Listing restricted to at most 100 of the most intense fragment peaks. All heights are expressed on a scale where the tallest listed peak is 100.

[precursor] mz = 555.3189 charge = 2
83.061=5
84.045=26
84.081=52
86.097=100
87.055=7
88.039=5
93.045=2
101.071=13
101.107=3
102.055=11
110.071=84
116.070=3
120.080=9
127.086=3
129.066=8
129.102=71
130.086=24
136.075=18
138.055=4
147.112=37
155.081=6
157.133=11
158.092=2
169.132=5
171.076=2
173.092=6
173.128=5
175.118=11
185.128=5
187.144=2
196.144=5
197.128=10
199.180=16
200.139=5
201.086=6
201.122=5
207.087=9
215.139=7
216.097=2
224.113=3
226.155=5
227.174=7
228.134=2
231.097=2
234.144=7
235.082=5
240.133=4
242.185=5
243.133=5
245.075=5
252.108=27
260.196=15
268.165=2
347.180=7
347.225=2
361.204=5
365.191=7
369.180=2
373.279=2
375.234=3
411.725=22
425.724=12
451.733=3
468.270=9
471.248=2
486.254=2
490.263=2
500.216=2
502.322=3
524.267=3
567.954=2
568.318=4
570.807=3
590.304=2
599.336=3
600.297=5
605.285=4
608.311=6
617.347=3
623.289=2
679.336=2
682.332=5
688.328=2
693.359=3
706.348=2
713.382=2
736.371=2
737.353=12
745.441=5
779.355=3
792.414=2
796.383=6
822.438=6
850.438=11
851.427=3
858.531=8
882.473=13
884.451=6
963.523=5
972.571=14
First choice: KEDLLNHIK - 0.90
PTMs: none; Theoretical neutral mass: 1108.6241 Da; Share of listed intensity explained: 52%; Bond coverage: 5 of 8; Protein: KRAB (MEDL_18656, A0A8S3R4X7); Protein's organism: Mytilus edulis; Precursor neutral mass: 1108.623 Da
Peak annotations: immonium E-H2O (84.045), immonium K-NH3 (84.081), immonium L/I (86.097), immonium N (87.055), immonium D (88.039), a(1) (101.107), immonium E (102.055), immonium H (110.071), y(1)-H2O (129.102), y(1)-NH3 (130.086), y(1) (147.112), b(2)-H2O (240.133), y(2)-H2O (242.185), y(2) (260.196), int. LNH (365.191), b(7)²⁺ (425.724), b(4) (486.254), b(5) (599.336), b(6) (713.382), b(7) (850.438), b(8) (963.523)

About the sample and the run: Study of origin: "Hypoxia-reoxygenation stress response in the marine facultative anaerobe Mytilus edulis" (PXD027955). The analysed material came from Mytilus edulis. The study tests how isolated mitochondria of the blue mussel respond to acute hypoxia-reoxygenation stress (10 min anoxia then 15 min reoxygenation) compared with normoxic controls. Enriched mitochondrial phosphoproteins were analysed by label-free LC-MS/MS in five biological replicates per condition. Sample conditions: material: digestive gland mitochondria; extract: phosphoprotein enrichment; treatment: hypoxia-reoxygenation (10 min anoxia, 15 min reoxygenation). The digest was prepared with trypsin. The data come from Q Exactive.